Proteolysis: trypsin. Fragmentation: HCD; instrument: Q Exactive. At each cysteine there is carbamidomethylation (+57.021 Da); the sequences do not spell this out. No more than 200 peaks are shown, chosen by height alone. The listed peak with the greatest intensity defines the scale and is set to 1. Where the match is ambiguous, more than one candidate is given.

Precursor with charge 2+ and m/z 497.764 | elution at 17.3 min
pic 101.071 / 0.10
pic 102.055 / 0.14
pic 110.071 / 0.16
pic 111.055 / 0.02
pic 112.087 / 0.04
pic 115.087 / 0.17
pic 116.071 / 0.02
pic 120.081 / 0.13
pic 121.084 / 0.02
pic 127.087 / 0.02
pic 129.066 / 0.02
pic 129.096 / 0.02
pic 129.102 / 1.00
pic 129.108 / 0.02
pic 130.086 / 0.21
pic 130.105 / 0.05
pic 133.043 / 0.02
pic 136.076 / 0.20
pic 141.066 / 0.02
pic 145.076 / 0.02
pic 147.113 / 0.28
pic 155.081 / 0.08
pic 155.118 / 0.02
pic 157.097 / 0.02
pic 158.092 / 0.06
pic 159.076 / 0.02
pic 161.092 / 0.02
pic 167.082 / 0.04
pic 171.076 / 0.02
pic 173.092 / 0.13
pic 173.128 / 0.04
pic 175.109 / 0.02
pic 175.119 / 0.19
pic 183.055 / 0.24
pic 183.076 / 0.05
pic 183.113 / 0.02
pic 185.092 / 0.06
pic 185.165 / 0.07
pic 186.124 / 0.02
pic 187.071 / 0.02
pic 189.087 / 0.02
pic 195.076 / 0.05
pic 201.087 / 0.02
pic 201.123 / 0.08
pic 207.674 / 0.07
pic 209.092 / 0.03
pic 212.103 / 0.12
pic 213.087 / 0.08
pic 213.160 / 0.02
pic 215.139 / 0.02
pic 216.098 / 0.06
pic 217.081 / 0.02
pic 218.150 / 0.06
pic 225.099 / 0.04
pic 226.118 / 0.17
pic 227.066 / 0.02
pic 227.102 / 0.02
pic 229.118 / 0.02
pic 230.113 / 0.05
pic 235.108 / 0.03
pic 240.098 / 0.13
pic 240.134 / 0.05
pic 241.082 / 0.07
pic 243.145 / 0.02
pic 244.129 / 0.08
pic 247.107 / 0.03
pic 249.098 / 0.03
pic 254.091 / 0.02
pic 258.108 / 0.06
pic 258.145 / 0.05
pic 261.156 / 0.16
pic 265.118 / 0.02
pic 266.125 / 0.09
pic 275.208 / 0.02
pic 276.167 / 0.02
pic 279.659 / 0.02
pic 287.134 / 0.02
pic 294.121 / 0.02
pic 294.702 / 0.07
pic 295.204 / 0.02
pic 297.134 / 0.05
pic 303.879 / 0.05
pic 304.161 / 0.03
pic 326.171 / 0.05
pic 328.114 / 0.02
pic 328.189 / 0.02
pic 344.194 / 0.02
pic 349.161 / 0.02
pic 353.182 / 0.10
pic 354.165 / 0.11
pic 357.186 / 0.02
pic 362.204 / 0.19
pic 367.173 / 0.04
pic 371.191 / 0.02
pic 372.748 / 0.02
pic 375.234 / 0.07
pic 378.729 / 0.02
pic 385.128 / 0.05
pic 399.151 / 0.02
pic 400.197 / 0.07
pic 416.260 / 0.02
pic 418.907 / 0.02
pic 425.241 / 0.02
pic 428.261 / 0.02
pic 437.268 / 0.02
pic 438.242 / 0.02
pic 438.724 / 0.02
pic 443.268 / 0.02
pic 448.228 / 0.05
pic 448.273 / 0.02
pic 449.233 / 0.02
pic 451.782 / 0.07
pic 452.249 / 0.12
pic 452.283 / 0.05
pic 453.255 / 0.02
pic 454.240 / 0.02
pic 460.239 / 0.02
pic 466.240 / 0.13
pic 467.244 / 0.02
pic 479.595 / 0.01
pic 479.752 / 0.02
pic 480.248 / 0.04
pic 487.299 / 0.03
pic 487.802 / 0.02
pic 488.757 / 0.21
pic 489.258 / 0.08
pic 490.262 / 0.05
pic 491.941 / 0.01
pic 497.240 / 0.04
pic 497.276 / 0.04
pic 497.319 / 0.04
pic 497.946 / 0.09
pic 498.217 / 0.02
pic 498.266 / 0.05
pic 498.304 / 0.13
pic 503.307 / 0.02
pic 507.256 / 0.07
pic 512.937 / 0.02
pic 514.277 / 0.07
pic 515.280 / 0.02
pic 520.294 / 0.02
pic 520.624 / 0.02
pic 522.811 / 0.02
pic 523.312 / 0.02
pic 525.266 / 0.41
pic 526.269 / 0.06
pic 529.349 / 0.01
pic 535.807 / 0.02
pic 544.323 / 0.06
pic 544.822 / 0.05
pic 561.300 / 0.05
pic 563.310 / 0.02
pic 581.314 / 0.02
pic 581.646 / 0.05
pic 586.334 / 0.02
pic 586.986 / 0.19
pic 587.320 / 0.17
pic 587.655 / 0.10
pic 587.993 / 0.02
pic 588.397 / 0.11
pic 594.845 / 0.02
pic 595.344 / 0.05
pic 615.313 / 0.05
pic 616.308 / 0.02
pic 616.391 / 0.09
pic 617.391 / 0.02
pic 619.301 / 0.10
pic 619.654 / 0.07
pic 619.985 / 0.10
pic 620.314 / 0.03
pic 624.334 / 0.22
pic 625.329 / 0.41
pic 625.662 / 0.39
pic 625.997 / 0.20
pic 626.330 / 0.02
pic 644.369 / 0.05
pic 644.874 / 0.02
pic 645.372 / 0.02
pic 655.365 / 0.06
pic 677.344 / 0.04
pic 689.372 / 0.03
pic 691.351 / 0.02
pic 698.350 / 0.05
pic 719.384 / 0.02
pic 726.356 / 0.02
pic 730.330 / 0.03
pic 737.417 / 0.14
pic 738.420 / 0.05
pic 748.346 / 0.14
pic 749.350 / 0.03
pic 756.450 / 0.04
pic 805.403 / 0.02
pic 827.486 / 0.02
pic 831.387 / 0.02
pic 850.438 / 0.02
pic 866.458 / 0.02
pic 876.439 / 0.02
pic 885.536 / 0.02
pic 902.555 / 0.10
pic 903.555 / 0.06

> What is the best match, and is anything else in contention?
  QELVYTNK (prob. 99%)

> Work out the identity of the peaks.
* 101.071 = a1
* 102.055 = immonium E
* 129.102 = y1-H2O
* 130.086 = y1-NH3
* 130.105 = y1-H2O isotope
* 136.076 = immonium Y
* 147.113 = y1
* 230.113 = a2
* 240.098 = b2-H2O
* 241.082 = b2-NH3
* 243.145 = y2-H2O
* 244.129 = y2-NH3
* 258.108 = b2
* 261.156 = y2
* 304.161 = y5-NH3++
* 344.194 = y3-H2O
* 353.182 = b3-H2O
* 354.165 = b3-NH3
* 362.204 = y3
* 371.191 = b3
* 452.249 = b4-H2O
* 453.255 = b4-H2O isotope
* 488.757 = p-H2O++
* 489.258 = p-H2O++ isotope
* 507.256 = y4-H2O
* 525.266 = y4
* 526.269 = y4 isotope
* 615.313 = b5-H2O
* 624.334 = y5
* 737.417 = y6
* 738.420 = y6 isotope
* 831.387 = b7-NH3
* 866.458 = y7

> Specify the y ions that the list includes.
y1, y2, y3, y4, y5, y6 and y7.

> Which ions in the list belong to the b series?
b2 and b3.